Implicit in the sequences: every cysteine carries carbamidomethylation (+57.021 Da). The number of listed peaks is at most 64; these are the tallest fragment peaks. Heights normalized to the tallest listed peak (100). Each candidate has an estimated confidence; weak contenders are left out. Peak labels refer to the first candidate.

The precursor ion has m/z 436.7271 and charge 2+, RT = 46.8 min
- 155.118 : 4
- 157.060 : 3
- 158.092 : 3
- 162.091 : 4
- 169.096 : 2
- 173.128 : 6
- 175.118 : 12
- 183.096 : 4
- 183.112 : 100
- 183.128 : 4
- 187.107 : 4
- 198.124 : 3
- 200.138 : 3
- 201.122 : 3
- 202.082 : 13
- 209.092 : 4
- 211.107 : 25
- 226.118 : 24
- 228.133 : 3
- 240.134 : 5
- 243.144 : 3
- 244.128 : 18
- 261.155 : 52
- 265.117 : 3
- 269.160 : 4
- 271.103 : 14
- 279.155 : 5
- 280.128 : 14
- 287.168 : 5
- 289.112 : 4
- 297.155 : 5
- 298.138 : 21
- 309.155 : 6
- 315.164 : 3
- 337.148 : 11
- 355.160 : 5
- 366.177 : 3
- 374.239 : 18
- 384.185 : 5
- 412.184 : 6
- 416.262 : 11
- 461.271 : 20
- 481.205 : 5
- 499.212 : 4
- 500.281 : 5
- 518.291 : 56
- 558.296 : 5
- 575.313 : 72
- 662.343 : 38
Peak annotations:
m/z 261.155: y2
m/z 374.239: y3
m/z 461.271: y4
m/z 518.291: y5
m/z 575.313: y6
m/z 662.343: y7
m/z 211.107: b2
m/z 298.138: b3
m/z 355.160: b4
m/z 412.184: b5
m/z 499.212: b6
m/z 243.144: y2-H2O
m/z 244.128: y2-NH3
m/z 500.281: y5-H2O
m/z 279.155: y6-H2O(2+)
m/z 280.128: b3-H2O
m/z 337.148: b4-H2O
m/z 481.205: b6-H2O
m/z 183.112: a2
m/z 384.185: a5
m/z 169.096: internal VS-H2O
m/z 173.128: internal SL-CO
m/z 187.107: internal VS
m/z 200.138: internal LN-CO
m/z 201.122: internal SL
m/z 202.082: internal SGG
m/z 228.133: internal LN
m/z 289.112: internal SGGS
m/z 297.155: internal SLN-H2O
m/z 315.164: internal SLN
Potential peptides:
- (pyro)-QVSGGSLNK (prob. 99%)
Modifications: cyclisation to pyroglutamate on the N-terminus
Formula: C36H61N11O14
Calculated monoisotopic mass: 871.4399 Da
Explained intensity: 81%
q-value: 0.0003

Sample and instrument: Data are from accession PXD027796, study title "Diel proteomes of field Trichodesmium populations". Experimental condition: organism: Trichodesmium; material: colonies of mixed morphology; setting: open ocean surface, subtropical Atlantic; extract: SDS protein extract, tryptic digest. Protein digestion was performed with trypsin. Instrument: Q Exactive HF.